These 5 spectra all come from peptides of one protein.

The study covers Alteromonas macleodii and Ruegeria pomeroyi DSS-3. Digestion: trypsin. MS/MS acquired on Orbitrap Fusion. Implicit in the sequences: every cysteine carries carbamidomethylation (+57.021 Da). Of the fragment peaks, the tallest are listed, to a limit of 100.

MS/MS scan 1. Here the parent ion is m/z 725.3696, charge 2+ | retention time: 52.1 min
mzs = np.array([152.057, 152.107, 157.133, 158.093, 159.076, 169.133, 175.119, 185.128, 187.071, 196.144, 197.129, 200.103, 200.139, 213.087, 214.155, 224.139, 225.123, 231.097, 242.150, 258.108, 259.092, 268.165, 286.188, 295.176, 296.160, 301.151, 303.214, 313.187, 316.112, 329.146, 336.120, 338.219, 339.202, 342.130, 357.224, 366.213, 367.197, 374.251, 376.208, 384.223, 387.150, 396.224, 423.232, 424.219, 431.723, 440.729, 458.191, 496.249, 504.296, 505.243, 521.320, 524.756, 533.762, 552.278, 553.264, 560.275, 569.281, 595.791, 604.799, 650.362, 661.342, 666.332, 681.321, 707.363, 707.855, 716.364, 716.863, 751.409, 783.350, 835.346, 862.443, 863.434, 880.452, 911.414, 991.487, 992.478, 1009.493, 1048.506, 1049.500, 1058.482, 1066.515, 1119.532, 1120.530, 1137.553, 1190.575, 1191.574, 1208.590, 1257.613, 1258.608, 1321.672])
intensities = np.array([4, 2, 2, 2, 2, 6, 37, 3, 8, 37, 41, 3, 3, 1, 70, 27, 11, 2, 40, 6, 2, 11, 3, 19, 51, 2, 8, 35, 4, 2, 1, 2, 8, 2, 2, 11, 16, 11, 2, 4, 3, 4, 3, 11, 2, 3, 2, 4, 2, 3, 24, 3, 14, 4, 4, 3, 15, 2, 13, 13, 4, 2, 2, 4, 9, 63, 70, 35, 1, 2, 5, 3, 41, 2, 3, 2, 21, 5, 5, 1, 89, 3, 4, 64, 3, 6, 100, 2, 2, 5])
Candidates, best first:
1. QLAAGEETEFAKR (prob. 0.99)
Peak labels:
157.133 int(LA-CO)
158.093 y1-NH3
159.076 int(GE-CO)
175.119 y1
185.128 int(LA)
187.071 int(GE)
200.103 int(AAG)
200.139 int(AK)
213.087 int(ET-H2O)
214.155 a2
224.139 b2-H2O
225.123 b2-NH3
231.097 int(ET)
242.150 b2
258.108 int(AGE)
259.092 int(EE)
286.188 y2-NH3
295.176 b3-H2O
296.160 b3-NH3
303.214 y2
313.187 b3
316.112 int(GEE)
329.146 int(AAGE)
357.224 y3-NH3
366.213 b4-H2O
367.197 b4-NH3
374.251 y3
376.208 y6++
384.223 b4
387.150 int(AGEE)
423.232 b5-H2O
424.219 b5-NH3
431.723 y7-H2O++
440.729 y7++
496.249 y8-H2O++
504.296 y4-NH3
521.320 y4
524.756 y9-H2O++
533.762 y9++
552.278 b6-H2O
553.264 b6-NH3
560.275 y10-H2O++
569.281 y10++
595.791 y11-H2O++
604.799 y11++
650.362 y5
661.342 y12++
681.321 b7-H2O
716.364 p-H2O++
716.863 p-NH3++
751.409 y6
783.350 b8-NH3
862.443 y7-H2O
880.452 y7
911.414 b9-H2O
991.487 y8-H2O
1009.493 y8
1048.506 y9-H2O
1058.482 b10-H2O
1066.515 y9
1119.532 y10-H2O
1120.530 y10-NH3
1137.553 y10
1190.575 y11-H2O
1208.590 y11
1257.613 b12-H2O
1258.608 b12-H2O M+1
1321.672 y12

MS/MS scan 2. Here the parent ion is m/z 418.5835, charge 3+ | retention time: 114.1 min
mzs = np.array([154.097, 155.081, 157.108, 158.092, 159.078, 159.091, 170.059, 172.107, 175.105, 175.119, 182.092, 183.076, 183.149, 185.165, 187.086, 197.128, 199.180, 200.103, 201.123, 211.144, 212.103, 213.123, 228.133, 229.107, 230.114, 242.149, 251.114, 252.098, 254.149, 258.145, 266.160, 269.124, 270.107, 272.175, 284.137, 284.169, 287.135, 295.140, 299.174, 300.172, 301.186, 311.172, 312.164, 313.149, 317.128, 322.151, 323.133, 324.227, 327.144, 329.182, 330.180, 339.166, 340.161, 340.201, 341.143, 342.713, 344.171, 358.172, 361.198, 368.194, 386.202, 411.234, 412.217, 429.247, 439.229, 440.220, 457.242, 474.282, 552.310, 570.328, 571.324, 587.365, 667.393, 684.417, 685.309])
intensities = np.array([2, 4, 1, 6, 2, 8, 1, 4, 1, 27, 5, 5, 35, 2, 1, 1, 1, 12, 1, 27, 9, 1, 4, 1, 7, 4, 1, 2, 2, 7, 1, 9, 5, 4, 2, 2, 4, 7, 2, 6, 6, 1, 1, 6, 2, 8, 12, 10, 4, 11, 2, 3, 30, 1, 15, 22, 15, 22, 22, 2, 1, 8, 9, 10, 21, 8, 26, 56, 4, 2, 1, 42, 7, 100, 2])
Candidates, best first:
1. QASAVIPLLWR (prob. 0.99)
Peak labels:
157.108 y1-H2O
158.092 y1-NH3
159.078 int(AS)
159.091 W immonium
172.107 a2
175.119 y1
182.092 b2-H2O
183.076 b2-NH3
183.149 int(IP-CO)
200.103 b2
211.144 int(IP)
212.103 int(ASA-H2O)
230.114 int(ASA)
258.145 int(SAV)
269.124 b3-H2O
270.107 b3-NH3
272.175 int(LW-CO)
287.135 b3
300.172 int(LW)
324.227 int(IPL)
329.182 int(ASAV)
340.161 b4-H2O
341.143 b4-NH3
342.713 y5++
344.171 y2-NH3
358.172 b4
361.198 y2
429.247 a5
439.229 b5-H2O
457.242 b5
474.282 y3
552.310 b6-H2O
570.328 b6
587.365 y4
667.393 y5-NH3
684.417 y5

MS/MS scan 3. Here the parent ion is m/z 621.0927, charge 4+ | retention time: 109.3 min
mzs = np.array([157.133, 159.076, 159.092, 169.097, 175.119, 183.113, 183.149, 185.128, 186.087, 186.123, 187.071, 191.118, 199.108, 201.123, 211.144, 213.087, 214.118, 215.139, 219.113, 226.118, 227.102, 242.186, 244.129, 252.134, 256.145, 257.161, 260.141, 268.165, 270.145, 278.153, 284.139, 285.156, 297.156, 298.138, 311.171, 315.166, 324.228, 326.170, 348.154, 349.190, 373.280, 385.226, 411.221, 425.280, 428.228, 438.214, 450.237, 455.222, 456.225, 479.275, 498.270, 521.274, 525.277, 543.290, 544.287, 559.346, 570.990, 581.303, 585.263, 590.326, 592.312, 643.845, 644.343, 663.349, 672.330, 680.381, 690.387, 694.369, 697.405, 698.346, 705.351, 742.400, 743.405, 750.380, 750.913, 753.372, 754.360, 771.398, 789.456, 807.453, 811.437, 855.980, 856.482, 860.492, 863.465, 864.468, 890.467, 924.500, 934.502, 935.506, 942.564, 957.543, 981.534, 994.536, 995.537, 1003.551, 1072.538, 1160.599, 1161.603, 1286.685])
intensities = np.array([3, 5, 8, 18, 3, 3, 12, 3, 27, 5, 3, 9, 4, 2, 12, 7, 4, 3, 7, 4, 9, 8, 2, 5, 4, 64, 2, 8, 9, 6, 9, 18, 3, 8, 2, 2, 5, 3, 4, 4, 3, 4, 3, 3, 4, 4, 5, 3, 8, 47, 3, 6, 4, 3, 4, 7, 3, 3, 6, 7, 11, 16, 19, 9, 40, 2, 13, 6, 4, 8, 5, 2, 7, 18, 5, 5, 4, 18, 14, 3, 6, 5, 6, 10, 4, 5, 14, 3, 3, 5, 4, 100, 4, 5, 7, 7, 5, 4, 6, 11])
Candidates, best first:
1. RIDGTEVPLLTPWIGKDGTVASR (prob. 0.99)
Peak labels:
159.092 W immonium
175.119 y1
324.228 int(PLL)
326.170 int(EVP)
498.270 int(LTPW)
525.277 b5-H2O
543.290 b5
570.990 y16+++
590.326 y6
643.845 y12++
644.343 y12++ M+1
672.330 b6
694.369 y13++
705.351 y7
742.400 y14-NH3++
743.405 a7
750.913 y14++
771.398 b7
807.453 y15++
855.980 y16++
856.482 y16++ M+1
890.467 y9
981.534 b9
1003.551 y10
1286.685 y12
Likely co-fragmented peptide: LKPATWPEALSAAATAMK (3+), giving b2 242.186, y2 278.153, y3 349.190, y4 450.237, y5 521.274, y6 592.312, y7 663.349, b6 697.405, y8 750.380, y9 863.465, y10 934.502, b9 994.536, y12 1160.599

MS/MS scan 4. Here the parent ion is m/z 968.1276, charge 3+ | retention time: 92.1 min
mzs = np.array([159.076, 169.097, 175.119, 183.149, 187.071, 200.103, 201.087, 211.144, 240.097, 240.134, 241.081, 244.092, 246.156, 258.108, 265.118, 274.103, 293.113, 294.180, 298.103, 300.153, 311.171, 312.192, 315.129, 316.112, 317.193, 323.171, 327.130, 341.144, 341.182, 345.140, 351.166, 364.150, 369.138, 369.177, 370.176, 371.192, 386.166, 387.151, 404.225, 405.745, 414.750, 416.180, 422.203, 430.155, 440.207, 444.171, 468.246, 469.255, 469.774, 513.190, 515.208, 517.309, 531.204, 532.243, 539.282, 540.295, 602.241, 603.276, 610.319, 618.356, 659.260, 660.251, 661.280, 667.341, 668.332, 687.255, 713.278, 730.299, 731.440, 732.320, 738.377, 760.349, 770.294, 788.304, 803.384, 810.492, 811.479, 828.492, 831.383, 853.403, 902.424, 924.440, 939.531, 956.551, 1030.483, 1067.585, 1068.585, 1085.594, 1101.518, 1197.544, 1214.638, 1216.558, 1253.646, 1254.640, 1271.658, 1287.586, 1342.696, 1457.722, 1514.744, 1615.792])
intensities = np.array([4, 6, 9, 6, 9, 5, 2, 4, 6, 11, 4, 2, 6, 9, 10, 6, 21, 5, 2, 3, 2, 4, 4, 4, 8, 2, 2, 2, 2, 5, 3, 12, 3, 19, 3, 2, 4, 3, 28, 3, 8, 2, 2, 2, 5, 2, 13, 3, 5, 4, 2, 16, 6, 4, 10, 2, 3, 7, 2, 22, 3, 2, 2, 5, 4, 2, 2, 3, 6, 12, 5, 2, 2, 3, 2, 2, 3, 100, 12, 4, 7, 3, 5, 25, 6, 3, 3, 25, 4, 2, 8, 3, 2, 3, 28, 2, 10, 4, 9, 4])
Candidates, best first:
1. YEAPAAEVAQADATGDAGEEQPLTLSAAR (prob. 0.99)
Peak labels:
159.076 int(TG)
169.097 int(AP)
175.119 y1
183.149 int(PL-CO)
187.071 int(AD)
200.103 int(AQ)
201.087 int(EA)
211.144 int(PL)
240.097 int(EQ-H2O)
240.134 int(APA)
244.092 int(GDA)
246.156 y2
258.108 int(EQ)
265.118 a2
274.103 int(TGD)
293.113 b2
294.180 int(PLT-H2O)
298.103 int(GEE-H2O)
300.153 int(AEV)
311.171 int(APAA)
312.192 int(PLT)
315.129 int(QAD)
316.112 int(GEE)
317.193 y3
345.140 int(DATG)
364.150 b3
369.138 int(EEQ-H2O)
369.177 int(EAPA)
371.192 int(AAEV)
386.166 int(AQAD)
387.151 int(EEQ)
404.225 y4
405.745 y8-H2O++
414.750 y8++
444.171 int(GEEQ)
468.246 int(EQPL)
469.774 y9-H2O++
517.309 y5
532.243 b5
539.282 int(PAAEVA)
603.276 b6
618.356 y6
731.440 y7
732.320 b7
828.492 y8
831.383 b8
902.424 b9
939.531 y9-NH3
956.551 y9
1030.483 b10
1067.585 y10-H2O
1068.585 y10-H2O M+1
1085.594 y10
1101.518 b11
1214.638 y11
1216.558 b12
1253.646 y12-H2O
1254.640 y12-NH3
1271.658 y12
1287.586 b13
1342.696 y13
1457.722 y14
1514.744 y15
1615.792 y16

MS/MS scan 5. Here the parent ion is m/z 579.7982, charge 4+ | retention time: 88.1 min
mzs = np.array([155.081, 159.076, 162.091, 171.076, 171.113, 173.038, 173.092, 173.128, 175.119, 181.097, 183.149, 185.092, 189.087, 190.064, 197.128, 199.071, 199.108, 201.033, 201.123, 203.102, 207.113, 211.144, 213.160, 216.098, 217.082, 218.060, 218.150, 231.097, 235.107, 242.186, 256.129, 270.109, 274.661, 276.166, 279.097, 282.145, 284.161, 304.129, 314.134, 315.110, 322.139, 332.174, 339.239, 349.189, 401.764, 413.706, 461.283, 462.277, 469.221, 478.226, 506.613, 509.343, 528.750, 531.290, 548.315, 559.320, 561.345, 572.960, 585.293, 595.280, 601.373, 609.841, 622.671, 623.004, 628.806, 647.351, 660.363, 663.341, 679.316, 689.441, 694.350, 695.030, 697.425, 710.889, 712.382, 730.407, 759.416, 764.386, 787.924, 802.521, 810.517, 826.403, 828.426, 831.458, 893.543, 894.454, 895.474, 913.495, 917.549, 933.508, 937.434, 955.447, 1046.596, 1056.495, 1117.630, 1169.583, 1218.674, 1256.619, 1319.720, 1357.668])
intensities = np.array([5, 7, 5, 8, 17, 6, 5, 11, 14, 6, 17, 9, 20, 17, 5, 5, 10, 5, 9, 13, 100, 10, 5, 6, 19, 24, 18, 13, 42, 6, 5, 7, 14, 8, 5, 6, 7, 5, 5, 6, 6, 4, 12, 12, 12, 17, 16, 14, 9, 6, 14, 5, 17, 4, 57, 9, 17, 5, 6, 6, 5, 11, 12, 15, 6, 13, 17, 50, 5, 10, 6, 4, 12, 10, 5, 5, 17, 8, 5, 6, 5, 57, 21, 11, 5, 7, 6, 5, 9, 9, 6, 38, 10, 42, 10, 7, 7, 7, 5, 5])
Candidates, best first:
1. YASEPLKGLTSLTEYDSGKTR (prob. 0.99)
Peak labels:
159.076 int(AS)
171.076 int(TS-H2O)
171.113 int(GL)
173.128 int(SL-CO)
175.119 y1
183.149 int(PL-CO)
189.087 int(TS)
199.071 int(SE-H2O)
201.123 int(SL)
203.102 int(TE-CO)
207.113 a2
211.144 int(PL)
217.082 int(SE)
231.097 int(TE)
235.107 b2
242.186 int(LK)
274.661 y5++
276.166 y2
279.097 int(YD)
304.129 b3-H2O
314.134 int(SEP)
322.139 b3
332.174 y6++
339.239 int(PLK)
413.706 y7++
461.283 y4
469.221 y8-H2O++
478.226 y8++
509.343 int(PLKGL)
528.750 y9++
531.290 y5-NH3
548.315 y5
585.293 y10++
622.671 y17+++
623.004 y17+++ M+1
628.806 y11++
663.341 y6
764.386 y14++
826.403 y7
828.426 y15++
933.508 y17++
937.434 y8-H2O
955.447 y8
1056.495 y9
1169.583 y10
1256.619 y11
1357.668 y12
Likely co-fragmented peptide: CGPTTTAEDLKVLMAK (3+), giving b2 218.060, y2 218.150, b3 315.110, y3 349.189, y4 462.277, y5 561.345, y6 689.441, y7 802.521, y8 917.549, y9 1046.596, y10 1117.630, y11 1218.674, y12 1319.720

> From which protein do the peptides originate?
NADH:ubiquinone oxidoreductase 41 kD complex I subunit (nuoE, Q5LPR9, Ruegeria pomeroyi).

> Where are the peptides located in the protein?
QASAVIPLLWR (35-45), YASEPLKGLTSLTEYDSGKTR (184-204), RIDGTEVPLLTPWIGKDGTVASR (221-243), YEAPAAEVAQADATGDAGEEQPLTLSAAR (301-329), QLAAGEETEFAKR (393-405).

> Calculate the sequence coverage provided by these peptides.
Coverage 23% (97/414 residues).